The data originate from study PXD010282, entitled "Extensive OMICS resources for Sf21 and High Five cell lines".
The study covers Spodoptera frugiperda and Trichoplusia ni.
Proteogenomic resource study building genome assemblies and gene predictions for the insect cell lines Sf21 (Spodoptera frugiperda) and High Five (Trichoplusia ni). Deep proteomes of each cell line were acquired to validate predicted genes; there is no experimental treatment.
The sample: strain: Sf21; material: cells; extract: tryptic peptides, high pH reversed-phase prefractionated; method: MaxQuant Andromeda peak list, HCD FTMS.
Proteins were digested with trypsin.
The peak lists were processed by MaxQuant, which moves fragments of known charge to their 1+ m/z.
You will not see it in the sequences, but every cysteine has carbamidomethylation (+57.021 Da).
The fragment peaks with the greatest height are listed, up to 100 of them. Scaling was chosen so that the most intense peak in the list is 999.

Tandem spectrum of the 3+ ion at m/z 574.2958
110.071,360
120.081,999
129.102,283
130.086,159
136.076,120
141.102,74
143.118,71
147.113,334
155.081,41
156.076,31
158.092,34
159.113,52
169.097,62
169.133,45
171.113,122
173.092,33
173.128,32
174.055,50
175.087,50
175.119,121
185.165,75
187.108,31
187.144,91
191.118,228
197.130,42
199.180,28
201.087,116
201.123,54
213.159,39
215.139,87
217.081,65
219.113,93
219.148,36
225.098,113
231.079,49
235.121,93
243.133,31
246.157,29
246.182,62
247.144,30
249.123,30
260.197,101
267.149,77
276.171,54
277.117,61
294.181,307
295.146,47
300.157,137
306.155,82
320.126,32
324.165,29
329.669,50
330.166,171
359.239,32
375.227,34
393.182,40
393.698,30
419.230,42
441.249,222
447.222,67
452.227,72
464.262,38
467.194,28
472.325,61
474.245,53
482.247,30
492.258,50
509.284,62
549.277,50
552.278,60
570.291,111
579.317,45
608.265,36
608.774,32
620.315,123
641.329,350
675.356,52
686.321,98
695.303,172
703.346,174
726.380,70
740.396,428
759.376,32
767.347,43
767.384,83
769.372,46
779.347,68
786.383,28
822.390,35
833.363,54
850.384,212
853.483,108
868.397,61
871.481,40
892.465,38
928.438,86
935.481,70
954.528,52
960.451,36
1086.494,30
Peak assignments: imm F at 120.08, y6 at 740.40, imm H at 110.07, y5 at 641.33, y1 at 147.11, y2 at 294.18, y1-H2O at 129.10, y3 at 441.25, b8-H2O at 850.38, b7-CH4SO at 703.35, y1-NH3 at 130.09, internal VAE at 300.16, b6 at 620.32, internal VA at 171.11, internal AE at 201.09, internal HS at 225.10, y4 at 570.29, y7 at 853.48, internal PH at 235.12, internal TL-CO at 187.14, internal TL at 215.14, b3 at 306.16, internal FF-CO at 267.15, internal LV-CO at 185.17, a2 at 141.10, internal HSVQ at 452.23, internal VA-CO at 143.12, internal VAEF at 447.22, b2 at 169.10, b8 at 868.40, internal EF at 277.12, y4-H2O at 552.28, y2-H2O at 276.17, b5-H2O at 474.25, y8 at 954.53, internal SV-CO at 159.11, b5 at 492.26, internal PHSVQ at 549.28, internal FF at 295.15, b7 at 767.35, internal TL-H2O at 197.13, internal LV at 213.16, a5 at 464.26, internal AE-CO at 173.09, internal SV at 187.11, internal EF-CO at 249.12, internal HSV at 324.17
Suggested sequence: APHSVQM[Oxidation]TLVAEFFK
Confidence in the match: almost certain, 99%
Also possible: nothing close
Mods: oxidation on M7; Calculated monoisotopic mass: 1719.8654 Da; Precursor mass error: +0.1 ppm; Neutral mass: 1719.866 Da